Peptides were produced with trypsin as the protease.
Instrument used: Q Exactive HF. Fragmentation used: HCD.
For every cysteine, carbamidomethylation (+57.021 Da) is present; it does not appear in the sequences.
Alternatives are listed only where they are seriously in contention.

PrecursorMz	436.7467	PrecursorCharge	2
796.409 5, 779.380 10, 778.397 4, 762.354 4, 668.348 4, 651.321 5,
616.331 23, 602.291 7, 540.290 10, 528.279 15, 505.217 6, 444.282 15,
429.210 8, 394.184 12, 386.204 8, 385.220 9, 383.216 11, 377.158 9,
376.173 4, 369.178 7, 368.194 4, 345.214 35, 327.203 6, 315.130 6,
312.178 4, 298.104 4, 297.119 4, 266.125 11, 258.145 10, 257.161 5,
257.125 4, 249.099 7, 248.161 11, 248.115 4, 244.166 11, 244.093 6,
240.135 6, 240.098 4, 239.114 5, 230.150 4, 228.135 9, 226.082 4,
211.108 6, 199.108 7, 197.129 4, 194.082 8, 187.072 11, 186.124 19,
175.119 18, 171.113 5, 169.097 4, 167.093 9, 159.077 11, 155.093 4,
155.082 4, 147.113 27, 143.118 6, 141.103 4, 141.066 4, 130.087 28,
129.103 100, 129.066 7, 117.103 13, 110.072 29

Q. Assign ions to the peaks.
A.
147.113,y1 +K
248.161,y2 +T
345.214,y3 +P
444.282,y4 +V
616.331,y6 +GD
129.066,b2 +AG
257.161,b3 +K
429.210,b5 +GD
528.279,b6 +V
129.103,y1-18
130.087,y1-17
230.150,y2-18
327.203,y3-18
240.135,b3-17
369.178,GDVP internal

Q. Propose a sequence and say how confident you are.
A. AGKGDVPTK
Match confidence: 99%